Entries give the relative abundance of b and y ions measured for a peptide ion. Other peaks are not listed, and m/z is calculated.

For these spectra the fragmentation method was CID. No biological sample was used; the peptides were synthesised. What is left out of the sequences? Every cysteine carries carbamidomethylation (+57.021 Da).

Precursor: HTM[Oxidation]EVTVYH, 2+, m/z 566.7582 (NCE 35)
239.114(27) = b2;319.140(53) = y2;418.208(13) = y3;498.229(20) = y8^2+;515.192(7) = b4;519.256(13) = y4;614.260(13) = b5;715.308(7) = b6
747.367(13) = y6;814.376(40) = b7;894.403(27) = y7;977.440(100) = b8;995.450(20) = y8

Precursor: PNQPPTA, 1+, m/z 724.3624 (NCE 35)
288.155(6) = y3;340.162(2) = b3;385.208(100) = y4;437.214(8) = b4;513.267(8) = y5;627.310(2) = y6;635.315(6) = b6

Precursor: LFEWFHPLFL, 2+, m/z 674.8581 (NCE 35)
261.160(9) = b2;279.170(8) = y2;387.221(6) = y6^2+;390.202(7) = b3;392.254(3) = y3;430.708(37) = b6^2+;479.235(2) = b7^2+;480.261(4) = y7^2+
489.307(13) = y4;535.777(7) = b8^2+;544.782(100) = y8^2+;576.282(13) = b4;609.311(58) = b9^2+;618.316(75) = y9^2+;626.366(8) = y5;723.350(9) = b5
773.434(7) = y6;860.409(16) = b6;957.462(2) = b7;959.514(15) = y7;1070.546(9) = b8;1088.556(20) = y8;1217.614(7) = b9;1235.625(5) = y9

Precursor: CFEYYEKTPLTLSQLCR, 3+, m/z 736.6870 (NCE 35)
308.106(2) = b2;332.166(2) = y5^2+;335.150(4) = y2;388.708(1) = y6^2+;437.149(6) = b3;439.232(2) = y7^2+;448.234(8) = y3;510.710(2) = b7^2+
544.300(11) = y9^2+;561.234(4) = b8^2+;576.292(8) = y4;594.824(2) = y10^2+;600.212(6) = b4;609.760(1) = b9^2+;658.871(100) = y11^2+;663.324(25) = y5
666.302(10) = b10^2+;716.826(8) = b11^2+;723.393(4) = y12^2+;763.276(5) = b5;773.368(8) = b12^2+;776.408(12) = y6;804.924(16) = y13^2+;816.884(7) = b13^2+
877.456(9) = y7;880.914(2) = b14^2+;886.456(17) = y14^2+;892.318(4) = b6;937.456(6) = b15^2+;950.977(19) = y15^2+;990.540(9) = y8;1017.471(3) = b16^2+
1020.413(8) = b7;1024.511(2) = y16^2+;1087.593(3) = y9;1121.461(6) = b8;1316.735(4) = y11;1331.598(2) = b10

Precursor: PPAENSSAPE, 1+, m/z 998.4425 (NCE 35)
395.193(27) = b4;509.235(16) = b5;596.267(19) = b6;604.257(3) = y6;683.299(10) = b7;754.337(100) = b8;804.337(3) = y8;851.389(4) = b9
901.390(7) = y9

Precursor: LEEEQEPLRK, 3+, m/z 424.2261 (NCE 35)
243.134(12) = b2;257.179(4) = y4^2+;385.730(2) = y6^2+;450.251(5) = y7^2+;513.351(5) = y4;514.772(100) = y8^2+;579.293(40) = y9^2+

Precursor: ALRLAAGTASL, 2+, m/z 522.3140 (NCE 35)
219.134(21) = y2;290.171(6) = y3;341.230(4) = b3;377.732(6) = b8^2+;391.219(5) = y4;413.251(27) = b9^2+;430.253(4) = y9^2+;448.240(57) = y5
454.314(16) = b4;456.767(100) = b10^2+;486.795(5) = y10^2+;590.314(10) = y7;596.388(24) = b6;653.409(7) = b7;703.398(5) = y8;754.457(20) = b8
825.494(59) = b9;912.526(11) = b10

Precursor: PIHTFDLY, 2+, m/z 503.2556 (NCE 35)
182.081(49) = y1;211.144(1) = b2;295.165(23) = y2;298.663(11) = b5^2+;348.203(6) = b3;356.177(11) = b6^2+;398.187(26) = y6^2+;410.192(3) = y3
412.719(100) = b7^2+;449.251(7) = b4;454.729(3) = y7^2+;557.261(5) = y4;596.319(9) = b5;658.308(4) = y5;711.346(38) = b6;824.430(88) = b7

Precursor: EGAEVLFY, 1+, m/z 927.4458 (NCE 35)
329.150(3) = y2;387.151(3) = b4;442.234(2) = y3;486.219(11) = b5;541.302(4) = y4;599.304(34) = b6;746.372(100) = b7

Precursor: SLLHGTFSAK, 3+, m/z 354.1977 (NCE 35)
201.123(11) = b2;305.182(2) = y3;374.193(3) = y7^2+;422.222(15) = b8^2+;430.735(100) = y8^2+;452.250(2) = y4;487.277(4) = y9^2+;610.320(2) = y6

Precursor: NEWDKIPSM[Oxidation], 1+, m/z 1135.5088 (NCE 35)
430.172(9) = b3;463.222(2) = y4;545.199(7) = b4;591.317(2) = y5;673.294(17) = b5;706.344(1) = y6;786.378(100) = b6;883.431(2) = b7
892.423(3) = y7;970.463(4) = b8

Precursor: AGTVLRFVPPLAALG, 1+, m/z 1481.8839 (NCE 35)
442.266(1) = b5;541.334(2) = y6;598.367(32) = b6;638.387(100) = y7;737.456(3) = y8;745.436(24) = b7;844.504(48) = b8;941.557(3) = b9
1038.609(3) = b10;1040.625(11) = y10;1151.693(11) = b11;1153.709(15) = y11;1222.731(18) = b12;1252.778(16) = y12;1293.768(21) = b13;1353.825(17) = y13
1406.852(42) = b14;1410.847(6) = y14

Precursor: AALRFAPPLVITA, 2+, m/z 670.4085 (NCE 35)
304.187(8) = y3;403.255(1) = y4;412.267(1) = b4;469.285(3) = b9^2+;516.339(2) = y5;518.819(76) = b10^2+;559.335(2) = b5;575.361(100) = b11^2+
599.371(2) = y11^2+;613.392(7) = y6;625.885(80) = b12^2+;630.372(38) = b6;634.890(5) = y12^2+;710.445(33) = y7;727.425(3) = b7;781.482(2) = y8
824.478(1) = b8;937.562(8) = b9;1036.630(35) = b10;1149.714(10) = b11

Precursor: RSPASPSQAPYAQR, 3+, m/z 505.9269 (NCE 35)
303.178(2) = y2;317.669(57) = y5^2+;342.177(4) = b7^2+;353.188(14) = y6^2+;374.215(4) = y3;406.206(18) = b8^2+;412.230(3) = b4;417.217(6) = y7^2+
441.725(100) = b9^2+;490.251(3) = b10^2+;499.262(14) = b5;537.278(4) = y4;571.783(2) = b11^2+;607.302(3) = b12^2+;634.331(96) = y5;636.820(4) = y12^2+
671.331(4) = b13^2+;683.347(4) = b7;705.368(18) = y6;811.406(6) = b8;833.426(3) = y7;882.443(15) = b9